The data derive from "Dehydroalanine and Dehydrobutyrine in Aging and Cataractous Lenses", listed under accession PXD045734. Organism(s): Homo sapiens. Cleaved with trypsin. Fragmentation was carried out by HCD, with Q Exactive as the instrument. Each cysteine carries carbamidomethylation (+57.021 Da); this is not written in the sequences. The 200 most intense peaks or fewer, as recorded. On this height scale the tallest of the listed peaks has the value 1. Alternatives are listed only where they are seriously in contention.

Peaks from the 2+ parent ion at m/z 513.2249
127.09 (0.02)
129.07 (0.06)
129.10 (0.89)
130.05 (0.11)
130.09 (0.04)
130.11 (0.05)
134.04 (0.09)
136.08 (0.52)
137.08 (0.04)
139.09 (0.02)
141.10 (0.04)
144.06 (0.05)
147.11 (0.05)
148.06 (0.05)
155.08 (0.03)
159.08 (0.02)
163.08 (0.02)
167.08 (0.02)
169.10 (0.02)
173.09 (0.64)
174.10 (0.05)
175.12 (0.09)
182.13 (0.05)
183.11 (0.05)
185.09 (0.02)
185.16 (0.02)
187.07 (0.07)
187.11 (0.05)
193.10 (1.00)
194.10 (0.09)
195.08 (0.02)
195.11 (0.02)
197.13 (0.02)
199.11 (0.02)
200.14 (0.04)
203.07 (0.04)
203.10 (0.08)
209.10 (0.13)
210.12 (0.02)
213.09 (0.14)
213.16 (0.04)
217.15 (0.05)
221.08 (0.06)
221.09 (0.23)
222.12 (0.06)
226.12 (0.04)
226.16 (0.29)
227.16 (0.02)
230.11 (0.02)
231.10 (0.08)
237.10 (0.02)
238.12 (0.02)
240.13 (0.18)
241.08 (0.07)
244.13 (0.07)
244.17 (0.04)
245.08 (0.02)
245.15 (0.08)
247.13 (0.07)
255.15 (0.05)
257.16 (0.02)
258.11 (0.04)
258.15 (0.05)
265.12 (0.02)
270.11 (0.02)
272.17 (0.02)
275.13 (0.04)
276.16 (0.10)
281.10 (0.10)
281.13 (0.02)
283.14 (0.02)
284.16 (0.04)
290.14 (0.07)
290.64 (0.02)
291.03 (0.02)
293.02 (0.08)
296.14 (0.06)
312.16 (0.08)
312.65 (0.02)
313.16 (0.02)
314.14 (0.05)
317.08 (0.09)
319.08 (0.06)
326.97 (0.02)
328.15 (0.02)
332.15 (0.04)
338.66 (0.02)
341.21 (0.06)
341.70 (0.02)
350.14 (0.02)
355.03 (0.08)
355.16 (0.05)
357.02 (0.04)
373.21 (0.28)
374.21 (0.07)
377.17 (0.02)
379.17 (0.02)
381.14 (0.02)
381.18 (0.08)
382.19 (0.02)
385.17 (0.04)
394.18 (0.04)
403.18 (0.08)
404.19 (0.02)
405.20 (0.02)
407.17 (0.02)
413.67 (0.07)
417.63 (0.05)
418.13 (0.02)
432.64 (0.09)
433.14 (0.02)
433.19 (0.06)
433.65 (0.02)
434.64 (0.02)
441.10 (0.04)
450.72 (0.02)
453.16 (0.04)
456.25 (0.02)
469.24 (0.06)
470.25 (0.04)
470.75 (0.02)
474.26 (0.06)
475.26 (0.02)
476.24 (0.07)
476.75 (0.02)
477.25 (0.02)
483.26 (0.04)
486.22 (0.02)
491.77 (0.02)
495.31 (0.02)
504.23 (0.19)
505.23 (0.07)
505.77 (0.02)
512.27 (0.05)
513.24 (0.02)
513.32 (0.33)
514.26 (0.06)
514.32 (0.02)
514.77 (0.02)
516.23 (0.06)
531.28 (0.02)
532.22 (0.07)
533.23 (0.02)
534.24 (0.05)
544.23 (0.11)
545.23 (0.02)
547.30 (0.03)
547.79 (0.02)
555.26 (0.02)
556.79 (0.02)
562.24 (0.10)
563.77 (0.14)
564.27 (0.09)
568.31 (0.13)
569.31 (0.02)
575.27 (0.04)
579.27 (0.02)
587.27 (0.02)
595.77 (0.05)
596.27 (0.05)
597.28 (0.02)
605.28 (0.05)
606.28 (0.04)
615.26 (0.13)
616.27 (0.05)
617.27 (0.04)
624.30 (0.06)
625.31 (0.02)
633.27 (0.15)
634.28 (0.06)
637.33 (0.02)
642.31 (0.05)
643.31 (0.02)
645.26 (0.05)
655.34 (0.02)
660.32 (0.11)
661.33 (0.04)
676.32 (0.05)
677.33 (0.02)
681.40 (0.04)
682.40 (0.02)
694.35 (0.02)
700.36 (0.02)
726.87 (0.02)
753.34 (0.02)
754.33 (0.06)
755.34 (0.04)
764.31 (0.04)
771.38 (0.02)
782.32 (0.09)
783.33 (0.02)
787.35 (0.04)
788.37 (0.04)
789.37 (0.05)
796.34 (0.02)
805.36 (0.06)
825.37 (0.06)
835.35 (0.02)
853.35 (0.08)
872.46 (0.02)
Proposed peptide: GYETGHHAPG
Confidence: confident, 98%
Alternative assignments: none found
Monoisotopic mass: 1024.4363 Da
Error: -1.0 ppm
Precursor neutral mass: 1024.435 Da
Peptide ends: one end was not made by the enzyme
Residues the ladder does not order: G1-Y2, G5-H6, P9-G10
Ions assigned:
  136.08 Imm-Y
  137.08 Imm-Y 13C
  155.08 y2-H2O
  173.09 y2
  174.10 y2 13C
  193.10 a2
  194.10 a2 13C
  221.09 b2
  226.12 y3-H2O
  244.13 y3
  296.14 int TGH
  314.14 b6-H2O++
  332.15 int GHH
  338.66 y7++
  350.14 b3
  381.18 y4
  394.18 y8-H2O++
  403.18 y8++
  433.19 int TGHH
  575.27 y6
  617.27 a6
  645.26 b6
  676.32 y7
  754.33 a7
  755.34 a7 13C
  764.31 b7-H2O
  782.32 b7
  783.33 b7 13C
  787.35 y8-H2O
  805.36 y8
  825.37 a8
  835.35 b8-H2O
  853.35 b8